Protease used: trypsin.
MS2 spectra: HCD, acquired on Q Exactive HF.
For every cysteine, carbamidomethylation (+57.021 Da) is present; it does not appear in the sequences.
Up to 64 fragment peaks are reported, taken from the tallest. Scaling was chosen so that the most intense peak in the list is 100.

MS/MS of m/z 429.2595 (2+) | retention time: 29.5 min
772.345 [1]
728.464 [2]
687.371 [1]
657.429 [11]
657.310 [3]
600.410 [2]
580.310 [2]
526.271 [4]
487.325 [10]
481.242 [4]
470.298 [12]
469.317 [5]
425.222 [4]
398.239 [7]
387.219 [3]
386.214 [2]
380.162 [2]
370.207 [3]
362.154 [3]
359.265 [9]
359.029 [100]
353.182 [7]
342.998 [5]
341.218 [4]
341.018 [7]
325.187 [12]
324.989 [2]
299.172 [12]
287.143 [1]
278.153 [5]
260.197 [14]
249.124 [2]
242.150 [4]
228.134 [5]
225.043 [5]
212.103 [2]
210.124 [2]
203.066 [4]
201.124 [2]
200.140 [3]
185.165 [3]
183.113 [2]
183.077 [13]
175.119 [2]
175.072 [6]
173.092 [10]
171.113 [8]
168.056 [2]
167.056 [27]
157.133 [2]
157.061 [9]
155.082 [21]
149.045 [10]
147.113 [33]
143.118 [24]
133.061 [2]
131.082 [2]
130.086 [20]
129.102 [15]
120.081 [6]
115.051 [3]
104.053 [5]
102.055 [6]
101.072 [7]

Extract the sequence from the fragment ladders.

Precursor m/z 429.2595, charge 2+, neutral mass 856.504 Da.

From the C-terminus, the y series, with water plus one proton (19.018) as its origin:
y1 147.113: +128.095 = K
y2 260.197: +113.084 = L/I
y3 359.265: +99.068 = V
y4 487.325: +128.060 = Q
y5 600.410: +113.085 = L/I
y6 657.429: +57.019 = G
y7 728.464: +71.035 = A
What is left from the last y ion to MH+: 129.05 = E

Spectrum assigned to EAGLQVIK (calc. 856.502 Da). The masses do not tell L from I, so that choice is not read from the ladders.

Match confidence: 0.99
Assigned peaks: [(101.072, "immonium Q"), (102.055, "a1"), (129.102, "y1-H2O"), (130.086, "y1-NH3"), (147.113, "y1"), (173.092, "a2"), (183.077, "b2-H2O"), (242.150, "internal-AGL"), (260.197, "y2"), (299.172, "internal-GLQ"), (341.218, "internal-LQV"), (353.182, "b4-H2O"), (359.265, "y3"), (370.207, "internal-AGLQ"), (398.239, "internal-GLQV"), (469.317, "y4-H2O"), (470.298, "y4-NH3"), (481.242, "b5-H2O"), (487.325, "y4"), (580.310, "b6-H2O"), (600.410, "y5"), (657.429, "y6"), (728.464, "y7")]